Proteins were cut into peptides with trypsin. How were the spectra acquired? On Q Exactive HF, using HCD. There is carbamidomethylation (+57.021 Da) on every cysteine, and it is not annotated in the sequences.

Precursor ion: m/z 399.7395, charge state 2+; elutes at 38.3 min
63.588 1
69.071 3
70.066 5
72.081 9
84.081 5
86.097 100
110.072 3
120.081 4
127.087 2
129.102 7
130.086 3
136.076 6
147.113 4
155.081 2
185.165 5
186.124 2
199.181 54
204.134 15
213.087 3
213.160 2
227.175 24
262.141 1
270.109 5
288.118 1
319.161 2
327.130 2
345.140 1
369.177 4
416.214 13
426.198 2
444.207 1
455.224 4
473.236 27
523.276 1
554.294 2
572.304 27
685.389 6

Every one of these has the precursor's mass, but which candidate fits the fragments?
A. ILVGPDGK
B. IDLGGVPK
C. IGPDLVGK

A

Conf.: 0.99
Peak assignments: [(70.066, "imm(P)"), (72.081, "imm(V)"), (84.081, "imm(K-NH3)"), (86.097, "imm(L/I)"), (127.087, "GP-CO internal"), (129.102, "y1-H2O"), (130.086, "y1-NH3"), (147.113, "y1"), (155.081, "GP internal"), (185.165, "LV-CO internal"), (186.124, "y2-H2O"), (199.181, "a2"), (204.134, "y2"), (213.087, "PD internal"), (213.160, "LV internal"), (227.175, "b2"), (270.109, "GPD internal"), (319.161, "y3"), (327.130, "GPDG internal"), (369.177, "VGPD internal"), (416.214, "y4"), (455.224, "y5-H2O"), (473.236, "y5"), (554.294, "y6-H2O"), (572.304, "y6"), (685.389, "y7")]